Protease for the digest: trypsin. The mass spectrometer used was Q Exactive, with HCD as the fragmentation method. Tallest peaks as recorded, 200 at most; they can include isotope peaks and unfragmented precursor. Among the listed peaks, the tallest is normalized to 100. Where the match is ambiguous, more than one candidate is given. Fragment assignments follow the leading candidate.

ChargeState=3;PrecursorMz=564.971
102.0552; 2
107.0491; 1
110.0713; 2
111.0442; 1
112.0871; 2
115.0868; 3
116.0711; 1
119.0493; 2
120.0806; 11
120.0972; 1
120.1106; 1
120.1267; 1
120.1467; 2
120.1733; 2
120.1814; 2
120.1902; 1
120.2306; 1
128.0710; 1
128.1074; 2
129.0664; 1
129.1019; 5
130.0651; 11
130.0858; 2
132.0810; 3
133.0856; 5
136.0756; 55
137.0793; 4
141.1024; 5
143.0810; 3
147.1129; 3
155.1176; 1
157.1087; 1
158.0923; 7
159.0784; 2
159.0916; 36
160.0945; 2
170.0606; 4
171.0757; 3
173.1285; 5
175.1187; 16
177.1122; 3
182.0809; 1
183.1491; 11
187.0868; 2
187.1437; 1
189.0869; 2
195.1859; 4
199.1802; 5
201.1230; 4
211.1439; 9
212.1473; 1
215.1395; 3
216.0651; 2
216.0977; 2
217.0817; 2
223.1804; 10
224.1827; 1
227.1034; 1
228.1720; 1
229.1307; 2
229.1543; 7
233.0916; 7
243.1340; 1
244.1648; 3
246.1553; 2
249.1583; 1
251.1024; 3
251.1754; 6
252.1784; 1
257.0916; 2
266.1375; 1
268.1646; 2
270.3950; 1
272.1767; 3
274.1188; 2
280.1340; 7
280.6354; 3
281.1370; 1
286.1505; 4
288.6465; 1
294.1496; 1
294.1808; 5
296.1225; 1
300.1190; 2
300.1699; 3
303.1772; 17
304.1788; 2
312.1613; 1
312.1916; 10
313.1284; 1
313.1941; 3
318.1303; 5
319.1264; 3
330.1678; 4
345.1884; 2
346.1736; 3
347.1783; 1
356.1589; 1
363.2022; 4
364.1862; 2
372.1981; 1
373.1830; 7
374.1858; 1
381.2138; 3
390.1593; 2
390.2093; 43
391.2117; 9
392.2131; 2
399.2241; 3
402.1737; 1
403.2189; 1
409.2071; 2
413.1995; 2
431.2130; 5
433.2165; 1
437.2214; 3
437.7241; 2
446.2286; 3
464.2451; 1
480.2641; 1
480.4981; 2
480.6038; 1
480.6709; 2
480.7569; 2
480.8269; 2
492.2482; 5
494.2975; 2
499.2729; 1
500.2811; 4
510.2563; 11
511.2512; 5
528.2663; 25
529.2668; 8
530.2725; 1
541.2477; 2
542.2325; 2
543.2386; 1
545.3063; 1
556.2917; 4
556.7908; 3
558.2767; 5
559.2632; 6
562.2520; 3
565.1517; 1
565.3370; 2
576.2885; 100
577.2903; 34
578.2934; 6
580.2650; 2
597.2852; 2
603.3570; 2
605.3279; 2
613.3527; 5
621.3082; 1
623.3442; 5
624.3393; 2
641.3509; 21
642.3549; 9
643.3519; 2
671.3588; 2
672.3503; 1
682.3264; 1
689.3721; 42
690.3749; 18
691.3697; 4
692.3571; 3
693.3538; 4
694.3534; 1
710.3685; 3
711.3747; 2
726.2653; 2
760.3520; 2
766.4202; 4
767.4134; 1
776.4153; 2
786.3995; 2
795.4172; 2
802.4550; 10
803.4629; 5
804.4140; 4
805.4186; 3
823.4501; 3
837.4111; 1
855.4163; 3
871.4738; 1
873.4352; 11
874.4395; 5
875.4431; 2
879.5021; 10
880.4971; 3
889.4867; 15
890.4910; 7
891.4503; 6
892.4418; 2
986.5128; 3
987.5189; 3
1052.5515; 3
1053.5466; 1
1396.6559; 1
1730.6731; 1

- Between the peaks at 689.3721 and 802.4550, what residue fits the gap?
  The spacing of 113.0829 matches leucine or isoleucine (L/I), whose residue mass is 113.0841.

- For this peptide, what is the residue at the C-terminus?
  Arginine (R)

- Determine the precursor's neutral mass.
  1691.891 Da, from (m/z − 1.00728) × 3.

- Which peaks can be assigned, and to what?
  175.1187 is y1 +R, 246.1553 is y2 +A, 303.1772 is y3 +G, 390.2093 is y4 +S, 576.2885 is y5 +W, 288.6465 is y5^2, 689.3721 is y6 +I, 345.1884 is y6^2, 802.4550 is y7 +L, 889.4867 is y8 +S, 1052.5515 is y9 +Y, 211.1439 is b2 +PL, 312.1916 is b3 +T, 399.2241 is b4 +S, 528.2663 is b5 +E, 641.3509 is b6 +I, 804.4140 is b7 +Y, 891.4503 is b8 +S, 157.1087 is y1-H2O, 158.0923 is y1-NH3, 229.1307 is y2-NH3, 286.1505 is y3-NH3, 372.1981 is y4-H2O, 373.1830 is y4-NH3, 558.2767 is y5-H2O, 559.2632 is y5-NH3, 280.1340 is y5-NH3^2, 671.3588 is y6-H2O, 672.3503 is y6-NH3, 871.4738 is y8-H2O, 294.1808 is b3-H2O, 381.2138 is b4-H2O, 510.2563 is b5-H2O, 623.3442 is b6-H2O, 786.3995 is b7-H2O, 873.4352 is b8-H2O, 986.5128 is b9-H2O, 183.1491 is a2, 613.3527 is a6, 776.4153 is a7, 129.0664 is GA internal, 171.0757 is TS-H2O internal, 173.1285 is SL-CO internal, 187.1437 is LT-CO internal, 189.0869 is TS internal, 201.1230 is SL internal, 215.1395 is LT internal, 216.0977 is SGA internal, 217.0817 is SE internal, 233.0916 is YS-H2O internal, 243.1340 is EI internal, 251.1024 is YS internal, 272.1767 is IW-CO internal, 274.1188 is WS internal, 300.1190 is TSE-H2O internal, 300.1699 is IW internal, 318.1303 is TSE internal, 330.1678 is SEI internal, 346.1736 is IYS-H2O internal, 364.1862 is IYS internal, 402.1737 is WSGA internal, 431.2130 is LTSE internal, 102.0552 is E immonium, 112.0871 is R-NH3 immonium, 136.0756 is Y immonium, 159.0916 is W immonium, 137.0793 is Y immonium+i, 160.0945 is W immonium+i, 212.1473 is b2+i, 280.6354 is y5-NH3^2+i, 281.1370 is y5-NH3^2+2i, 304.1788 is y3+i, 313.1941 is b3+i, 347.1783 is IYS-H2O internal+i, 374.1858 is y4-NH3+i, 391.2117 is y4+i, 392.2131 is y4+2i, 529.2668 is b5+i, 530.2725 is b5+2i, 577.2903 is y5+i, 578.2934 is y5+2i, 642.3549 is b6+i, 690.3749 is y6+i, 803.4629 is y7+i, 805.4186 is b7+i, 874.4395 is b8-H2O+i, 875.4431 is b8-H2O+2i, 890.4910 is y8+i, 987.5189 is b9-H2O+i, 1053.5466 is y9+i

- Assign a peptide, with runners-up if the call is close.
  PLTSEIYSLIWSGAR, probability 99%

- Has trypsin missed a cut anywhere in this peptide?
  It has none.

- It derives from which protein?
  Uncharacterized protein, isoform C (Dmel\CG30122, E1JGL8), residues 323 to 337 (shared; other genes: 3).

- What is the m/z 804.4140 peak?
  You are looking at b7 at m/z 804.4140, which corresponds to the first 7 residues (PLTSEIY), charge 1+.

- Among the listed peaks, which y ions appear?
  y1, y2, y3, y4, y5, y6, y7, y8 and y9.